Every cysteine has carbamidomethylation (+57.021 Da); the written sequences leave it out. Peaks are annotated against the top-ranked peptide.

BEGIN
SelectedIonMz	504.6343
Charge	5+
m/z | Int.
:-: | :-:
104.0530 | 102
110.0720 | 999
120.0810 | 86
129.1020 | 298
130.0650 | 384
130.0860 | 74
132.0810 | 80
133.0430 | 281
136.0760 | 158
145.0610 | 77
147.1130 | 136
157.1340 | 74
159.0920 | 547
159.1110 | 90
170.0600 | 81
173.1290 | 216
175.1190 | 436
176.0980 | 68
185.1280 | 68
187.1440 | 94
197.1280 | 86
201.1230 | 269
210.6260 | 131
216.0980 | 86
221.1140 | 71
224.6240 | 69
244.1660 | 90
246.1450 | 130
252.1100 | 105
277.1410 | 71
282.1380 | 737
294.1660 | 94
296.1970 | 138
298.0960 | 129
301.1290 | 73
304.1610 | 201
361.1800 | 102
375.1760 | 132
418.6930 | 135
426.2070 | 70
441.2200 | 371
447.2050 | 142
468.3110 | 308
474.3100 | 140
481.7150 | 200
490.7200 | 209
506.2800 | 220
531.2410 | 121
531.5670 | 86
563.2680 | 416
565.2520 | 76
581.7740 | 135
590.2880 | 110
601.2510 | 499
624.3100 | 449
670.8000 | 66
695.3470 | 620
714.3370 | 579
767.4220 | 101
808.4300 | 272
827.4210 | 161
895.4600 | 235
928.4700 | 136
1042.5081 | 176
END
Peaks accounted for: 175.1190 y1 +R; 304.1610 y2 +E; 441.2200 y3 +H; 221.1140 y3++; 601.2510 y4 +C; 301.1290 y4++; 714.3370 y5 +L; 827.4210 y6 +I; 928.4700 y7 +T; 1042.5081 y8 +N; 590.2880 y9++ +H; 294.1660 b2 +HR; 176.0980 b3++ +G; 224.6240 b4++ +P; 563.2680 b5 +D; 282.1380 b5++; 375.1760 b6++ +W; 418.6930 b7++ +S; 447.2050 b8++ +G; 490.7200 b9++ +S; 670.8000 b12++ +VTC; 277.1410 b2-NH3; 481.7150 b9-H2O++; 581.7740 b11-H2O++; 145.0610 int SG; 173.1290 int VT-CO; 201.1230 int VT; 216.0980 int NT; 252.1100 int HN; 298.0960 int CH; 426.2070 int RGPD; 110.0720 imm. H; 133.0430 imm. C(cam); 159.0920 imm. W
Best hit: HRGPDWSGSVTCHNTILCHER, 0.99
Modifications: only the fixed ones | Elemental formula: C104H159N37O33S2 | Precursor error: +0.3 ppm | Share of listed intensity explained: 62% | Bonds covered: 17 of 20 | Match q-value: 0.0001 | Measured neutral mass: 2518.135 Da

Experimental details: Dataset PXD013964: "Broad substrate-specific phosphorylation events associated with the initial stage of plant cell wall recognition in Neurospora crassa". Sample: Neurospora crassa. Sample conditions: strain: FGSC 2489; genotype: wild type; medium: Vogel's salts, pre-grown on 2% sucrose; treatment: glucomannodextrins; dose: 2 mM; time: 2 minute. Cleavage enzyme: trypsin. MS used: Q Exactive.